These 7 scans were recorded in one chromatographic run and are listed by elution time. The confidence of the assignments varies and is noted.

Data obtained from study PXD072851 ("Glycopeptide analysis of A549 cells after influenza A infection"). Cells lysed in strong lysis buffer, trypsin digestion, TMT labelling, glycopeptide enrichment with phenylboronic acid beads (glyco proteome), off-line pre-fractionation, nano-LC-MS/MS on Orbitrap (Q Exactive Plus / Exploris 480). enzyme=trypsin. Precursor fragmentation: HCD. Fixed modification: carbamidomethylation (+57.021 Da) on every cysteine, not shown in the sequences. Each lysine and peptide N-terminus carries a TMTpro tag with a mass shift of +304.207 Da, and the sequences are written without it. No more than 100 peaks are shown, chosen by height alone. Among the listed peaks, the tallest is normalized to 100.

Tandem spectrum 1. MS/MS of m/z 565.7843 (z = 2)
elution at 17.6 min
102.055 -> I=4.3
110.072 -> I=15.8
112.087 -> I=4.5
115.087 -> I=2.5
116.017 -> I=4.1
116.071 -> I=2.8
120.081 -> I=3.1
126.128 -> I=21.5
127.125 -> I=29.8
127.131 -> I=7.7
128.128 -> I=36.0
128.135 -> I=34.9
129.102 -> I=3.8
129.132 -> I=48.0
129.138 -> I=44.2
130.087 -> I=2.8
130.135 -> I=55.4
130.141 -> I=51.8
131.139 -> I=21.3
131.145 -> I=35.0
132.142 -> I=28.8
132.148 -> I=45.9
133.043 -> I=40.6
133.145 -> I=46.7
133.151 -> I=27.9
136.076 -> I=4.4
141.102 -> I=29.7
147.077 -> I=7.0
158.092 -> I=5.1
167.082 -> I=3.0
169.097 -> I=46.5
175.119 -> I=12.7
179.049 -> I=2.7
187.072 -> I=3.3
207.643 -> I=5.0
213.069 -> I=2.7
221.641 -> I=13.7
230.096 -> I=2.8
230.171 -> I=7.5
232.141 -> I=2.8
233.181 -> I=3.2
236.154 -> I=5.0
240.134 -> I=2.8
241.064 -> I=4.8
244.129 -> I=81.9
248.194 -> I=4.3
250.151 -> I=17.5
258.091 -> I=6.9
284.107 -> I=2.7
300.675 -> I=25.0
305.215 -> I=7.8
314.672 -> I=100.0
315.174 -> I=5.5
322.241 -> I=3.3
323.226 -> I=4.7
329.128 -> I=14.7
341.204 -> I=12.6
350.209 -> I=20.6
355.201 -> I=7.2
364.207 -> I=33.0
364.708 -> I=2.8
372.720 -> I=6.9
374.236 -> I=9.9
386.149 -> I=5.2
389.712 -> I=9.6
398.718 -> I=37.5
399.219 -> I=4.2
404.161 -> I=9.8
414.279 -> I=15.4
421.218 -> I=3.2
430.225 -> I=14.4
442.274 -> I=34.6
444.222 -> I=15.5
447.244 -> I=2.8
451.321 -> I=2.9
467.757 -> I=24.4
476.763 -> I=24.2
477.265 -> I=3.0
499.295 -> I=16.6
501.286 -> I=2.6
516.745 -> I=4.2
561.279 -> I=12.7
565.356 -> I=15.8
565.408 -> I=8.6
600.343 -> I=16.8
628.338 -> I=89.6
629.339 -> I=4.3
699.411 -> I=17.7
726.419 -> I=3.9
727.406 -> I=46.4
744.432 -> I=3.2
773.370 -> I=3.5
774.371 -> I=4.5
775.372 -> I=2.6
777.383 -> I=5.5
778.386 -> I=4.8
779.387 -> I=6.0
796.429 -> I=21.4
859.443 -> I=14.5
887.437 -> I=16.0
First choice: no peptide assigned

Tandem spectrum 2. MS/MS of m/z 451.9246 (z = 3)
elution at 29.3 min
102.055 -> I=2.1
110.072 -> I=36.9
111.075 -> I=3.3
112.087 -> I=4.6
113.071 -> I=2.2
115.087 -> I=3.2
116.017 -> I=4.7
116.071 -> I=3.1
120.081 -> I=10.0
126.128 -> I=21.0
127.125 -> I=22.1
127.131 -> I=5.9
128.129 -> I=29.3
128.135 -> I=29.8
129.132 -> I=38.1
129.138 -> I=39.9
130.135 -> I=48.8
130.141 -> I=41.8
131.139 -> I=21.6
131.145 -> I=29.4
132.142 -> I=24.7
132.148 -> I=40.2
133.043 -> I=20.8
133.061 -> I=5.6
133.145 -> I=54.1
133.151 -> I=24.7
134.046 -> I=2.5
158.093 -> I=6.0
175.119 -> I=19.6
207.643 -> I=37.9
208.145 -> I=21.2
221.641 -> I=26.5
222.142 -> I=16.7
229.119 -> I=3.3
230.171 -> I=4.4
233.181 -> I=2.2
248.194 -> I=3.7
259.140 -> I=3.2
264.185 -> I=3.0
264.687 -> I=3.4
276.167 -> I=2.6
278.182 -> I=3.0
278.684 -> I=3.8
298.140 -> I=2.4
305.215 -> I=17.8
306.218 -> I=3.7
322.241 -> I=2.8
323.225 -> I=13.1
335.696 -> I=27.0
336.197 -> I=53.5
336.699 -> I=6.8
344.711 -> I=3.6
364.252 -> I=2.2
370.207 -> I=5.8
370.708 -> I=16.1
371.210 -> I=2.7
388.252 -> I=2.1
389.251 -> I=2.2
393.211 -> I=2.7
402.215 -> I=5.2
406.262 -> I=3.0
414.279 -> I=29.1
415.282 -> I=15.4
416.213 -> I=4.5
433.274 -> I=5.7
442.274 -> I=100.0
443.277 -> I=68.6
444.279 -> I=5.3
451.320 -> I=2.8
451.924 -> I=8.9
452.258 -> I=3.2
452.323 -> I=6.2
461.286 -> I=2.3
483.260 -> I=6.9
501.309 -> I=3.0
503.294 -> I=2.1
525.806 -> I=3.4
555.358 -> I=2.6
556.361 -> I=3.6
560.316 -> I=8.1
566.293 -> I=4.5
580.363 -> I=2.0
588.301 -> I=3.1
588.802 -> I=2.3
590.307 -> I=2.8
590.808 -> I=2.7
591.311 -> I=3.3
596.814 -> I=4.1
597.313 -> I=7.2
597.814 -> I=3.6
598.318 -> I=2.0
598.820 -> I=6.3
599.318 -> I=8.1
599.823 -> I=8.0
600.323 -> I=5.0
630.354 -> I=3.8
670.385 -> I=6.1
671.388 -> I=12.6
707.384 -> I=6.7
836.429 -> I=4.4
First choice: GREFGNLTR (prob. 0.90)
Interpreted peaks:
102.055,immonium E
112.087,immonium R-NH3
120.081,immonium F
126.128,reporter ion
127.125,reporter ion
127.131,reporter ion
128.129,reporter ion
128.135,reporter ion
129.132,reporter ion
129.138,reporter ion
130.135,reporter ion
130.141,reporter ion
131.139,reporter ion
131.145,reporter ion
132.142,reporter ion
132.148,reporter ion
133.145,reporter ion
133.151,reporter ion
158.093,y1-NH3
175.119,y1
259.140,y2-NH3
276.167,y2
305.215,intact tag
306.218,intact tag iso1
389.251,y3
451.924,prec+++
452.258,prec+++ iso1
483.260,b6++
501.309,b2-NH3
503.294,y4
560.316,y5
630.354,b3-NH3
707.384,y6
836.429,y7

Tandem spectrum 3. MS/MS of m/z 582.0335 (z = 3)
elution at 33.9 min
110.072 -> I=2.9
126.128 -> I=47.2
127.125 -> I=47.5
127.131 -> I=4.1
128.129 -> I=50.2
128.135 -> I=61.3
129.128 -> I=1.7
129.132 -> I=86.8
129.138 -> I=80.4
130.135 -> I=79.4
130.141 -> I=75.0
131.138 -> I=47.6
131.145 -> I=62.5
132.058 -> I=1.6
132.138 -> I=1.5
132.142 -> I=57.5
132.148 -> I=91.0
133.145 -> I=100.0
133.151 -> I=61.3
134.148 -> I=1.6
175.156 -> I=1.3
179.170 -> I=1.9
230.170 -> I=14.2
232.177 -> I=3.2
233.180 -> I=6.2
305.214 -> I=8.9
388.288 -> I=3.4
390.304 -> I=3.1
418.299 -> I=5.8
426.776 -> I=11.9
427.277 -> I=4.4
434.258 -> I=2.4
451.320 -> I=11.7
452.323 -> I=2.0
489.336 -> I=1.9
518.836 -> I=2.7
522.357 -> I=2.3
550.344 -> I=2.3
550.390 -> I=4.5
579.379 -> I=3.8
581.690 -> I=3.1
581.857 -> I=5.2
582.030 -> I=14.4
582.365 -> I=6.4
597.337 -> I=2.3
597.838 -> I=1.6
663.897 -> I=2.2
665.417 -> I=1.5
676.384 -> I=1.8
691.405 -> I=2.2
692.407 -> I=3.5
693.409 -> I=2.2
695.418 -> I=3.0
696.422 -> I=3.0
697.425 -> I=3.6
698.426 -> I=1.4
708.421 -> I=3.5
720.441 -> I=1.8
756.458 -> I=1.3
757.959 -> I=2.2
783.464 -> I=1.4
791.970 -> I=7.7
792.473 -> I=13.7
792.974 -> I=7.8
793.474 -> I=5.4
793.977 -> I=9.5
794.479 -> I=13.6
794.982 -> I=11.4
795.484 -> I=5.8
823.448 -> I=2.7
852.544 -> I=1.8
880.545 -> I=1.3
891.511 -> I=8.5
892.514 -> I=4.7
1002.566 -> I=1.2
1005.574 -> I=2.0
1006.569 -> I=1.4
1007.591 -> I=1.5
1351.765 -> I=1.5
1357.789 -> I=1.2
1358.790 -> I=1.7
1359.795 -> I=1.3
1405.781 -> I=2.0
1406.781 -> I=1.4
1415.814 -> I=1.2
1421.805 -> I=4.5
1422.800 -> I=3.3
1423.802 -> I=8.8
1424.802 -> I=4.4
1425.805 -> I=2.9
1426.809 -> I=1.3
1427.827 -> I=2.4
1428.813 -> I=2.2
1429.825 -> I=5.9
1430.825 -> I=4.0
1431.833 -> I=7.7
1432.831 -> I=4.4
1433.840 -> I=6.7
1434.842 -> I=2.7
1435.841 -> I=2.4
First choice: IAKDEGAK (prob. 0.98)
Interpreted peaks:
126.128,reporter ion
127.125,reporter ion
127.131,reporter ion
128.129,reporter ion
128.135,reporter ion
129.128,reporter ion
129.132,reporter ion
129.138,reporter ion
130.135,reporter ion
130.141,reporter ion
131.138,reporter ion
131.145,reporter ion
132.138,reporter ion
132.142,reporter ion
132.148,reporter ion
133.145,reporter ion
133.151,reporter ion
134.148,reporter ion
305.214,intact tag
390.304,a1
418.299,b1
451.320,y1
452.323,y1 iso1
489.336,b2
518.836,b4++
522.357,y2
579.379,y3
582.030,prec+++
582.365,prec+++ iso1
663.897,y7++
708.421,y4
823.448,y5

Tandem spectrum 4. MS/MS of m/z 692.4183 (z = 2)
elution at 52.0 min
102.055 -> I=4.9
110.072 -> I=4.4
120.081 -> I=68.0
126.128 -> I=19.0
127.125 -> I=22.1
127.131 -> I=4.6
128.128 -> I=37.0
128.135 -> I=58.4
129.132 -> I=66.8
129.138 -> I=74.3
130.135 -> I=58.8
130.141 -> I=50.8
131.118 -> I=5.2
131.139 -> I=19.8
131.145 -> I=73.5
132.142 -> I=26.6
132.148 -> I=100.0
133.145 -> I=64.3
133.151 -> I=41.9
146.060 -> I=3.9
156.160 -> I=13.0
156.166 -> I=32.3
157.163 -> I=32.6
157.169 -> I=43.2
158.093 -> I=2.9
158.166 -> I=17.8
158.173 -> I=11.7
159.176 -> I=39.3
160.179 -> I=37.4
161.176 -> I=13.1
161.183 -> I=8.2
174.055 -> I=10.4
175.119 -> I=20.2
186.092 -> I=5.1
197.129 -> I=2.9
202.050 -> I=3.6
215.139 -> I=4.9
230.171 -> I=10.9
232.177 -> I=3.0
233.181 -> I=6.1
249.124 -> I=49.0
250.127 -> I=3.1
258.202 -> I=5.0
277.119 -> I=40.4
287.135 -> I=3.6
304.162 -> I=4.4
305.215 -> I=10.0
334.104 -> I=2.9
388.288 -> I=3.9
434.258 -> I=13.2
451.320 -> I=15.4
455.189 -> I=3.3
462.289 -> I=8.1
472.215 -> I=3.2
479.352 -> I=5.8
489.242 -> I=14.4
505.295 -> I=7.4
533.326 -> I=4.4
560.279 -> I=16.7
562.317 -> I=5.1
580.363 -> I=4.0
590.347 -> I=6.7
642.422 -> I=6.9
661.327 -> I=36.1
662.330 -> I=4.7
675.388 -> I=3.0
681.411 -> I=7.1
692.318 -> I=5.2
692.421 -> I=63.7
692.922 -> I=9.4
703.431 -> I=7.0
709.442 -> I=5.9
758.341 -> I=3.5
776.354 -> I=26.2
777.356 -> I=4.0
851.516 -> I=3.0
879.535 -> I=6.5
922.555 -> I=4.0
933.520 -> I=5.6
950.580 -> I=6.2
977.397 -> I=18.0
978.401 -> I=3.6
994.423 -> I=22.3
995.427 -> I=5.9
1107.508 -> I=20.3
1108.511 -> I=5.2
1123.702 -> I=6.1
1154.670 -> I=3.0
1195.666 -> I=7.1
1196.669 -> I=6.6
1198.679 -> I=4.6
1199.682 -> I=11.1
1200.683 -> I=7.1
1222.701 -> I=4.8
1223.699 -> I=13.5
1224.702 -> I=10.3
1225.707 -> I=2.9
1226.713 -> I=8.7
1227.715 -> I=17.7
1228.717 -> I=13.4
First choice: EAPLMSK (prob. 0.50) or something else (prob. 0.50)
Interpreted peaks:
102.055,immonium E
126.128,reporter ion
127.125,reporter ion
127.131,reporter ion
128.128,reporter ion
128.135,reporter ion
129.132,reporter ion
129.138,reporter ion
130.135,reporter ion
130.141,reporter ion
131.139,reporter ion
131.145,reporter ion
132.142,reporter ion
132.148,reporter ion
133.145,reporter ion
133.151,reporter ion
305.215,intact tag
434.258,b1
451.320,y1
505.295,b2
879.535,y5

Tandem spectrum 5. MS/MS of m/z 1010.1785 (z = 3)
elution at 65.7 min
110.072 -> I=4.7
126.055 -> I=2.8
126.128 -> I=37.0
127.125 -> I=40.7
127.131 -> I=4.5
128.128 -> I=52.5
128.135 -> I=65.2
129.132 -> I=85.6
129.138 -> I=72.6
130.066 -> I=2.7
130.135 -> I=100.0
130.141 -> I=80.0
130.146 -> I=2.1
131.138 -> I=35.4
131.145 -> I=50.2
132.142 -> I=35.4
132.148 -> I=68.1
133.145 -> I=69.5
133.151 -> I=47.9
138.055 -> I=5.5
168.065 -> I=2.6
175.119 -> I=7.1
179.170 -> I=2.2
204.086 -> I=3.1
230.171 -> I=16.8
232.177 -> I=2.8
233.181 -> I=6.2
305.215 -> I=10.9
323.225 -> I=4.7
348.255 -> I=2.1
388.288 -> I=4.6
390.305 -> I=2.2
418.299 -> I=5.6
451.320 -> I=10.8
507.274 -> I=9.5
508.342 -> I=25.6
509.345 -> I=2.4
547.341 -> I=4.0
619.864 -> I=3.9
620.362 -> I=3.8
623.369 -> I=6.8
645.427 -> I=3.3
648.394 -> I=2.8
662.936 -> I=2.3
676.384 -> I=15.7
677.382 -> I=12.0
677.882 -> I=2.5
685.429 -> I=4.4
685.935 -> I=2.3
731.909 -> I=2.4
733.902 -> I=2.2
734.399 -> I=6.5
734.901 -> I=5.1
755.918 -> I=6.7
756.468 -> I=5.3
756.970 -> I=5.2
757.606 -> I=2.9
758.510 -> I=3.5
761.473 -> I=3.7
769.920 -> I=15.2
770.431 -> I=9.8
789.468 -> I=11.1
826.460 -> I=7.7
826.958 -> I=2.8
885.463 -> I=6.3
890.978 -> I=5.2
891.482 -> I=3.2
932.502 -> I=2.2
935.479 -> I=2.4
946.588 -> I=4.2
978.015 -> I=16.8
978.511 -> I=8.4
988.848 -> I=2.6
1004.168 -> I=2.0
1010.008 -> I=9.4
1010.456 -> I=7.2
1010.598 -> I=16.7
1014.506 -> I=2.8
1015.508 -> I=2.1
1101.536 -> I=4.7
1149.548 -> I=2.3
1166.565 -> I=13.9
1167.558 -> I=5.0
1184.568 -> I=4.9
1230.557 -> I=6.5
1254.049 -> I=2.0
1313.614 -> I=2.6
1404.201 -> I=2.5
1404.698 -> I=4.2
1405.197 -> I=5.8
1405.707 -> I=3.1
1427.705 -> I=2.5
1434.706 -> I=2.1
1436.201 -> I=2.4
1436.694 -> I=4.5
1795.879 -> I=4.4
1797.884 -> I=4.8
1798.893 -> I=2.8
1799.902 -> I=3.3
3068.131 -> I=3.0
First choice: SDIKGEDNAIEM(ox)SEDFDGK (prob. 0.99)
Interpreted peaks:
126.128,reporter ion
127.125,reporter ion
127.131,reporter ion
128.128,reporter ion
128.135,reporter ion
129.132,reporter ion
129.138,reporter ion
130.135,reporter ion
130.141,reporter ion
130.146,reporter ion
131.138,reporter ion
131.145,reporter ion
132.142,reporter ion
132.148,reporter ion
133.145,reporter ion
133.151,reporter ion
305.215,intact tag
451.320,y1
507.274,b2
508.342,y2
509.345,y2 iso1
619.864,b6++
620.362,b6++ iso1
623.369,y3
734.399,b8++
734.901,b8++ iso1
769.920,b9++
770.431,y4
826.460,b10++
826.958,b10++ iso1
885.463,y5
890.978,b11++
891.482,b11++ iso1
988.848,prec-CH4SO+++
1004.168,prec-H2O+++
1014.506,y6
1015.508,y6 iso1
1101.536,y7
1184.568,y8-CH4SO
1230.557,y8-H2O
1313.614,y9-CH4SO

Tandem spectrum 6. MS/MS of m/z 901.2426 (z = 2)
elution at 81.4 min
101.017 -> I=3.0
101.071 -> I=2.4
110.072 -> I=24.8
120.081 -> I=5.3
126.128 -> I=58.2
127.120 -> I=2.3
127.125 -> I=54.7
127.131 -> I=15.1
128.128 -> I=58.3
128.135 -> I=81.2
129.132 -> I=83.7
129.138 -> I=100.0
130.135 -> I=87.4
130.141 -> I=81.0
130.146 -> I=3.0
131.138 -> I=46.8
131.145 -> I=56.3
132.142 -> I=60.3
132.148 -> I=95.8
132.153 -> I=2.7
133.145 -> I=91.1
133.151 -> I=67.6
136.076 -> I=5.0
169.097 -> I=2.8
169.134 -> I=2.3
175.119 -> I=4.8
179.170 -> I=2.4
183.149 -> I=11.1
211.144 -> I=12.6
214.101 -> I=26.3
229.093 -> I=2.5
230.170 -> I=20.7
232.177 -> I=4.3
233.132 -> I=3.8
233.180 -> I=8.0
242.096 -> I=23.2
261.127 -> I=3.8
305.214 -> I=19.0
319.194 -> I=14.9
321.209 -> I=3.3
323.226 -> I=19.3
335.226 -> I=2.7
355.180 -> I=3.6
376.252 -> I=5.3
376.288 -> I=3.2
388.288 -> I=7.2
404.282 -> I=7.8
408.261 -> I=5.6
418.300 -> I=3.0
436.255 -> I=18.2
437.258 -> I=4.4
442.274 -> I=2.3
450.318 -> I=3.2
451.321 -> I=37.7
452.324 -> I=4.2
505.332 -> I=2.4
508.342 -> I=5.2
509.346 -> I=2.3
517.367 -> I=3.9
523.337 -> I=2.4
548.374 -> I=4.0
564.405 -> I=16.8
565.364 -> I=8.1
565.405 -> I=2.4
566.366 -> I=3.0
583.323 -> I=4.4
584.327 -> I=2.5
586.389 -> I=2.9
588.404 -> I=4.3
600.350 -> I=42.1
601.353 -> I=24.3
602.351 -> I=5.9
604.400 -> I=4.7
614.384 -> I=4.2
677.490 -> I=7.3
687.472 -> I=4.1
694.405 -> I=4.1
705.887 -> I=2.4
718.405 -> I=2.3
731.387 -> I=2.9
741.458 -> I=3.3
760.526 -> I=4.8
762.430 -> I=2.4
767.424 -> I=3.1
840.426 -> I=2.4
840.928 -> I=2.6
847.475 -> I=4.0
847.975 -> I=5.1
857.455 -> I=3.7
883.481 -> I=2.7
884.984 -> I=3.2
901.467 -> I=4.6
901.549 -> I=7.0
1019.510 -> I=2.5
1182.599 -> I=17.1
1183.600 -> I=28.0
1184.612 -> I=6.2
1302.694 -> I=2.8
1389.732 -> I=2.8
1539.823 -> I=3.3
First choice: not identified

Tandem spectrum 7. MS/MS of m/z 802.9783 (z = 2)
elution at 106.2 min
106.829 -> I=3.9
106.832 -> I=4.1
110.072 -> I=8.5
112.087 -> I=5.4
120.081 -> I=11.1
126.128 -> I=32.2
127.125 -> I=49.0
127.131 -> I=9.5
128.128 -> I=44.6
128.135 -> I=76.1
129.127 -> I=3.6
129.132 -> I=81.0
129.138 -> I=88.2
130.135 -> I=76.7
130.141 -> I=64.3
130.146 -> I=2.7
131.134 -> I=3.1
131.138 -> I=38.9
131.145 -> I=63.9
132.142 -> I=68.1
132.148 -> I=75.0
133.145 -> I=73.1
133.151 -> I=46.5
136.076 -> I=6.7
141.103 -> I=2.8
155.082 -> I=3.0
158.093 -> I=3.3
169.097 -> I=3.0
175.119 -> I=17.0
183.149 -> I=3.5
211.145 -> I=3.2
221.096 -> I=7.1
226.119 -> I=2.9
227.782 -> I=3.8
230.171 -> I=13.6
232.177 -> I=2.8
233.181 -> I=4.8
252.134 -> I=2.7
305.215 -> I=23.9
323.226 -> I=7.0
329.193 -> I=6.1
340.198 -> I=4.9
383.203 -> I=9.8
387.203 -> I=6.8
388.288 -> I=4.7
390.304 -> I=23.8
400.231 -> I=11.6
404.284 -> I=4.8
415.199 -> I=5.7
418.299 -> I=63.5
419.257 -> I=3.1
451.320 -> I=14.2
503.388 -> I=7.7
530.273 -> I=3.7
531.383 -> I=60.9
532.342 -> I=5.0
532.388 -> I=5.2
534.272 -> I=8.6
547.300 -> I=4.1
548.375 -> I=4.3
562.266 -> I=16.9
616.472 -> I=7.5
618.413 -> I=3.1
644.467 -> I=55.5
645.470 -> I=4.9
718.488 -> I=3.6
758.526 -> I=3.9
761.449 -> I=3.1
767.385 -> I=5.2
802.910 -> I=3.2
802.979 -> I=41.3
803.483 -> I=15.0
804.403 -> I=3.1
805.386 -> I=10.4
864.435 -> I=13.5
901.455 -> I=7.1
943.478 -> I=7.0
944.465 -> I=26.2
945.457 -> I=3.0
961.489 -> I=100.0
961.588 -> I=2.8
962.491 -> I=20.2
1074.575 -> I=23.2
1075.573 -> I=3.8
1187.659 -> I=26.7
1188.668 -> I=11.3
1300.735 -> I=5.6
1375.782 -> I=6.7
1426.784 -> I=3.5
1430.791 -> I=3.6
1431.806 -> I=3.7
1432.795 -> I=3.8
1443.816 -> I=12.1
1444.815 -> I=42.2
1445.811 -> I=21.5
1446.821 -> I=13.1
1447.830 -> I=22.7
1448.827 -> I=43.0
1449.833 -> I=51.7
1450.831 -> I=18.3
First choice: LLLPPGYFPAGR (prob. 0.95)
Interpreted peaks:
112.087,immonium R-NH3
120.081,immonium F
126.128,reporter ion
127.125,reporter ion
127.131,reporter ion
128.128,reporter ion
128.135,reporter ion
129.127,reporter ion
129.132,reporter ion
129.138,reporter ion
130.135,reporter ion
130.141,reporter ion
130.146,reporter ion
131.134,reporter ion
131.138,reporter ion
131.145,reporter ion
132.142,reporter ion
132.148,reporter ion
133.145,reporter ion
133.151,reporter ion
136.076,immonium Y
141.103,int. PA-CO
155.082,int. PG
158.093,y1-NH3
169.097,int. PA
175.119,y1
183.149,int. LP-CO
211.145,int. LP
226.119,int. PAG
252.134,int. PPG
305.215,intact tag
383.203,y4-NH3
390.304,a1
400.231,y4
415.199,int. PPGY
418.299,b1
503.388,a2
530.273,y5-NH3
531.383,b2
532.388,b2 iso1
547.300,y5
562.266,int. PPGYF
616.472,a3
644.467,b3
645.470,b3 iso1
767.385,y7
802.979,prec++
803.483,prec++ iso1
864.435,y8
944.465,y9-NH3
961.489,y9
962.491,y9 iso1
1074.575,y10
1075.573,y10 iso1
1187.659,y11
1188.668,y11 iso1